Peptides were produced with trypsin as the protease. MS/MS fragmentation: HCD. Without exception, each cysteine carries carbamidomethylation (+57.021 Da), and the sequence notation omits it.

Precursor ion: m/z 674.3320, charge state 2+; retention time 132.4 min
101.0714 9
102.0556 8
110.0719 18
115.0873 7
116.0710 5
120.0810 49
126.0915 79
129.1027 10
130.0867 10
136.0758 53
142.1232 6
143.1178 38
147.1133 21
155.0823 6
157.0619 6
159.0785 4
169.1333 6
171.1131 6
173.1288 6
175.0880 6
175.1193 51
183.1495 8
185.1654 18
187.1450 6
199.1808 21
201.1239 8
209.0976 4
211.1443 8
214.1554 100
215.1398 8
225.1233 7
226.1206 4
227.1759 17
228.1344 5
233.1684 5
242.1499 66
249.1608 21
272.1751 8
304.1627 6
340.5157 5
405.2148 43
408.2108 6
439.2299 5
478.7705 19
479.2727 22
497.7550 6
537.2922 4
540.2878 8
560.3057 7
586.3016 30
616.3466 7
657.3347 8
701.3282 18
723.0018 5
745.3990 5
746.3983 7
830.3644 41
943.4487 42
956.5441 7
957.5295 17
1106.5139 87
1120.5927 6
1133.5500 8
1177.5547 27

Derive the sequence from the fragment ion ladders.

Charge 2+ and m/z 674.3320 put the neutral mass of the precursor at 1346.649 Da.

y ladder from the C-terminus, baseline water + proton = 19.018:
y1 175.1193: +156.1015 = R
y3 439.2299: +264.1106 = a mass that would fit T + Y
y4 586.3016: +147.0717 = F
y5 701.3282: +115.0266 = D
y6 830.3644: +129.0362 = E
y7 943.4487: +113.0843 = L/I
y8 1106.5139: +163.0652 = Y
y9 1177.5547: +71.0408 = A
What is left from the last y ion to MH+: 170.10 = a mass that would fit A + V, or G + L/I

b series read N-terminus first; origin at a proton (1.007):
b? 171.1131: +170.1058 = a mass that would fit A + V, or G + L/I
b? 242.1499: +71.0368 = A
b? 405.2148: +163.0649 = Y

Result: <gap 170.1058>AYLEDF<gap 264.1106>R, incomplete where a mass is shown. Read L as L or I.

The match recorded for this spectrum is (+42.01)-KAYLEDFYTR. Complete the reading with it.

170.1058 Da is (+42.01)-K, whose residues add up to 170.106.
264.1106 Da is YT, whose residues add up to 264.111.
Whole peptide: calculated 1346.651 Da, measured 1346.649.

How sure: almost certain, 98%
Matched peaks:
* 102.0556 = E immonium
* 120.0810 = F immonium
* 136.0758 = Y immonium
* 143.1178 = a1+
* 171.1131 = b1+
* 175.1193 = y1+
* 214.1554 = a2+
* 225.1233 = b2-NH3+
* 242.1499 = b2+
* 405.2148 = b3+
* 439.2299 = y3+
* 586.3016 = y4+
* 701.3282 = y5+
* 830.3644 = y6+
* 943.4487 = y7+
* 1106.5139 = y8+
* 1177.5547 = y9+